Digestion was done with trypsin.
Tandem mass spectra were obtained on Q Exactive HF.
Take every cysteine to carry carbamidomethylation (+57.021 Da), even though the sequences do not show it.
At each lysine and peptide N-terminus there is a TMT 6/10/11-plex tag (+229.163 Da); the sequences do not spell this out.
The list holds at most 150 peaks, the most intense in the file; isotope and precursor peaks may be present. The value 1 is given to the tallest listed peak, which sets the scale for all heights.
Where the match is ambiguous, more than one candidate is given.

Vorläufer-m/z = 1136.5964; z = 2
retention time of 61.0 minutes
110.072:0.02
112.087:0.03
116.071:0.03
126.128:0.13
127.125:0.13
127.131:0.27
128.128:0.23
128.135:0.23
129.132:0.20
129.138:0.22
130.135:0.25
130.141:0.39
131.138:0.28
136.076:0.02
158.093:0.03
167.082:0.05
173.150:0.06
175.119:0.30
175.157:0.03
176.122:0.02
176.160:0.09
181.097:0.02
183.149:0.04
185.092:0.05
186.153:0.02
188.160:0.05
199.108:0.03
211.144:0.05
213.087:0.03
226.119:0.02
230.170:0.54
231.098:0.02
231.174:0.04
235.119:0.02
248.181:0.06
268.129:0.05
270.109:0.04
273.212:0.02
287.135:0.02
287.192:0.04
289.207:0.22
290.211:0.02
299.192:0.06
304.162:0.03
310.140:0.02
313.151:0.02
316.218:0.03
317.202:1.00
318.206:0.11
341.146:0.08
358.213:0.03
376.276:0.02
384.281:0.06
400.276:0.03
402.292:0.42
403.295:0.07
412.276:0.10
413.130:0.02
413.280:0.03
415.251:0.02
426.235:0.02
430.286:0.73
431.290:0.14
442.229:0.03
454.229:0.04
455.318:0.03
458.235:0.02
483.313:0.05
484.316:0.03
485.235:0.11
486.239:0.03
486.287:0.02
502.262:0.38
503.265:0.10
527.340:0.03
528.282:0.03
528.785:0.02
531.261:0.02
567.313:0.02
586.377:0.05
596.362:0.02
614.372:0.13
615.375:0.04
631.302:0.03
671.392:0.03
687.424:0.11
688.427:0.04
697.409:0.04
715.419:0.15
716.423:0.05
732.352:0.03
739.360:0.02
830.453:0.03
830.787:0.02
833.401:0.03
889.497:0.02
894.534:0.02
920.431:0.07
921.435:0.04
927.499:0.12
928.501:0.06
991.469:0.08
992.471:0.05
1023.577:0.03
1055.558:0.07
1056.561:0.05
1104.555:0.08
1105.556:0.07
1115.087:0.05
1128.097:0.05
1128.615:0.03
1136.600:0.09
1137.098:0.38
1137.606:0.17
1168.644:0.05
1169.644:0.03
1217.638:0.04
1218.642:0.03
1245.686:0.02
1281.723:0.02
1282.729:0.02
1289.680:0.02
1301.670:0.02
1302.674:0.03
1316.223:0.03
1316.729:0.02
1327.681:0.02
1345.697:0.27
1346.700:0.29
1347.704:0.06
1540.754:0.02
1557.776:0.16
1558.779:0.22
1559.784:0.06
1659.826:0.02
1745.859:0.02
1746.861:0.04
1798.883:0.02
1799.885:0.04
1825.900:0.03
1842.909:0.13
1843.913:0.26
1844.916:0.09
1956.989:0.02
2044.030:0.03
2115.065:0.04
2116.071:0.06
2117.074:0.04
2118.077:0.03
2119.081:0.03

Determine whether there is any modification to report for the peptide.
No modifications to list.

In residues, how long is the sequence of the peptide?
Number of residues: 20.

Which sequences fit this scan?
SLPSTPDGAILASTTEPTER, near certain

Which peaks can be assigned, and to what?
mz,ion
317.20,b1
430.29,b2
230.17,tag ion
402.29,a2
130.14,reporter
502.26,y4
175.12,y1
1346.70,y13 M+1
131.14,reporter
1345.70,y13
127.13,reporter
1843.91,y18 M+1
130.14,reporter
128.14,reporter
128.13,reporter
1558.78,y15 M+1
129.14,reporter
289.21,a1
129.13,reporter
1557.78,y15
715.42,b5
431.29,b2 M+1
127.13,reporter
126.13,reporter
1842.91,y18
614.37,b4
927.50,b7
485.24,y4-NH3
687.42,a5
318.21,b1 M+1
412.28,b2-H2O
503.27,y4 M+1
1844.92,y18 M+2
1136.60,prec++
991.47,y9
1104.56,y10
341.15,int(PDGA)
403.30,a2 M+1
1055.56,b9
920.43,y8
1105.56,y10 M+1
1347.70,y13 M+2
928.50,b7 M+1
1559.78,y15 M+2
211.14,int(LP)
992.47,y9 M+1
1056.56,b9 M+1
716.42,b5 M+1
586.38,a4
185.09,int(PS)
167.08,int(PS-H2O)
1168.64,b10
270.11,int(PDG)
1217.64,y11
454.23,int(PDGAI)
231.17,tag ion M+1
688.43,a5 M+1
183.15,int(LP-CO)
697.41,b5-H2O
615.38,b4 M+1
921.44,y8 M+1
1746.86,y17 M+1
213.09,int(PD)
1169.64,b10 M+1
158.09,y1-NH3
732.35,y6
112.09,immonium R-NH3
833.40,y7
631.30,y5
527.34,b3
199.11,int(TP)
486.24,y4-NH3 M+1
1218.64,y11 M+1
304.16,y2
413.28,b2-H2O M+1
287.14,y2-NH3
181.10,int(TP-H2O)
1281.72,b11
231.10,int(TE)
1327.68,y13-H2O
1282.73,b11 M+1
1540.75,y15-NH3
596.36,b4-H2O
1745.86,y17
176.12,y1 M+1
290.21,a1 M+1
567.31,int(PDGAIL)

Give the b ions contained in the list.
b1, b2, b3, b4, b5, b7, b9, b10 and b11.

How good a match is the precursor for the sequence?
By calculation the m/z is 1136.5971, which means an error of -0.6 ppm.

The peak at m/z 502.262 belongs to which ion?
The m/z 502.262 peak is y4, meaning the last 4 residues (PTER), charge 1+.

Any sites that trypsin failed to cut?
No missed cleavages.